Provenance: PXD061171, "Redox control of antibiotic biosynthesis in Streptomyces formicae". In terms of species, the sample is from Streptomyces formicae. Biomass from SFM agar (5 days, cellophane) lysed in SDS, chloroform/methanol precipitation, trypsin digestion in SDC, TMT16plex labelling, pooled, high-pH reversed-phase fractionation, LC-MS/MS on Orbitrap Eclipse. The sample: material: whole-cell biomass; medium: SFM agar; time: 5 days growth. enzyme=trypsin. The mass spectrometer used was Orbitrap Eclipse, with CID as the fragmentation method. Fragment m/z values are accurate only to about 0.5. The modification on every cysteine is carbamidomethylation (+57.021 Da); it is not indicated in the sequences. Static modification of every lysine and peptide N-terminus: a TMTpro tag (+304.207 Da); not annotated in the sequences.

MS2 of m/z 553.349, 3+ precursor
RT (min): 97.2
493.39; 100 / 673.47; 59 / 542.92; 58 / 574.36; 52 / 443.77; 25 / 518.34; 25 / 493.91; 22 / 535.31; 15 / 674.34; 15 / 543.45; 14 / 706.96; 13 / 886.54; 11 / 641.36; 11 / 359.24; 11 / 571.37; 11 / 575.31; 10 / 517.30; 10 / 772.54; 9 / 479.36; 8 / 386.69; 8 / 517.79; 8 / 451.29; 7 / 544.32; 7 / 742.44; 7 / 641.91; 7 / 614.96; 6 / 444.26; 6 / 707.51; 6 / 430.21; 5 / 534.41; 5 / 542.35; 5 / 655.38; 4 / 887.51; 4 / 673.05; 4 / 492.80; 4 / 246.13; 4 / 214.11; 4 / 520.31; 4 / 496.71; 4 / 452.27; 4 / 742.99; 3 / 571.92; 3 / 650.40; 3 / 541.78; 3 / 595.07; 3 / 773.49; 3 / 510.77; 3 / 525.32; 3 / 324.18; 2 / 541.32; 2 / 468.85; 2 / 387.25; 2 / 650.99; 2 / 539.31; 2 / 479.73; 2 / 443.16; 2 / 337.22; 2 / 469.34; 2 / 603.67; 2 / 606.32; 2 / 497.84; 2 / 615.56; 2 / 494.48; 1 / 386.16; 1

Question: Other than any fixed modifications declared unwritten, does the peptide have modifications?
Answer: Nope.

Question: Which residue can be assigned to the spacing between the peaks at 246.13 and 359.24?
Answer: The residue mass of leucine or isoleucine (L/I) is 113.08, which matches the gap of 113.11.

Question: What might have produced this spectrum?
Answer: VLGVVNVVGSAIAR
ID confidence: 0.99

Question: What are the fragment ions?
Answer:
- 246.13: y2
- 359.24: y3
- 430.21: y4
- 517.30: y5
- 443.77: y9^2+
- 614.96: b10^2+
- 650.40: b11^2+
- 706.96: b12^2+
- 742.44: b13^2+
- 641.36: b11-18^2+
- 386.69: y8^2+ or b5^2+
- 493.39: y10^2+ or b7^2+
- 542.92: y11^2+ or b8^2+
- 571.37: y12^2+ or b9^2+
- 574.36: y6 or b3
- 673.47: b4 or y7
- 772.54: b5 or y8
- 886.54: y9 or b6